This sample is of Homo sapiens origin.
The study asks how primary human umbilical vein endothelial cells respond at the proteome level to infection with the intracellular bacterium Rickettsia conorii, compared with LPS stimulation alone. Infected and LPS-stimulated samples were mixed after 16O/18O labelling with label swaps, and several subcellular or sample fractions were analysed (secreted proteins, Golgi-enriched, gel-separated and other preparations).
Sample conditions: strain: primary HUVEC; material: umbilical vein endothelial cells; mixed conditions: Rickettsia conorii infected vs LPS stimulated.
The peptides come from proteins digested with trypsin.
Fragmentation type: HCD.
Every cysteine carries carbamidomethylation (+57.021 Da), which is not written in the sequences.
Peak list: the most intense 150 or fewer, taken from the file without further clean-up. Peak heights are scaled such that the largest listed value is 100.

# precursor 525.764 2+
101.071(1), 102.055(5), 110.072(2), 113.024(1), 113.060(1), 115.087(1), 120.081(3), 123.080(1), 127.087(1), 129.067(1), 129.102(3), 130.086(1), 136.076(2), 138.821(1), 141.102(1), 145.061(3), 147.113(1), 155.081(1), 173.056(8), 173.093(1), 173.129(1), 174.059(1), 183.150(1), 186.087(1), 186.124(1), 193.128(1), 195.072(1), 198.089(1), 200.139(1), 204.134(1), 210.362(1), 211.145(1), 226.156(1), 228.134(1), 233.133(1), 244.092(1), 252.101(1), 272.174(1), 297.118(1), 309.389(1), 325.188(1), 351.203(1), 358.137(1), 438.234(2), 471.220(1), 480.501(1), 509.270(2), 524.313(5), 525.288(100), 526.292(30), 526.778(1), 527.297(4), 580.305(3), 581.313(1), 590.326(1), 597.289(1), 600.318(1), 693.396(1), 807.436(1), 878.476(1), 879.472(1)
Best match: [+43.0058]-EANLAASFGK
Estimated probability: 99%
Also possible: none close
PTMs: carbamylation on the N-terminus
Molecular formula: C45H71N13O16
Share of listed intensity explained: 21%
Bond coverage: 9 of 9
Protein match: Dihydrolipoyl dehydrogenase, mitochondrial (DLD, P09622)
Residues: 496-505
Organism: Homo sapiens
Assignments: immonium E 102.055, immonium F 120.081, y1-H2O 129.102, y1-NH3 130.086, a1 145.061, y1 147.113, b1 173.056, b1 isotope 174.059, internal AN 186.087, y2-H2O 186.124, internal NL-CO 200.139, y2 204.134, internal NL 228.134, b2 244.092, y3 351.203, b3 358.137, y4 438.234, b4 471.220, y5 509.270, y6 580.305, y6 isotope 581.313, y7 693.396, y8 807.436, y9 878.476, y9 isotope 879.472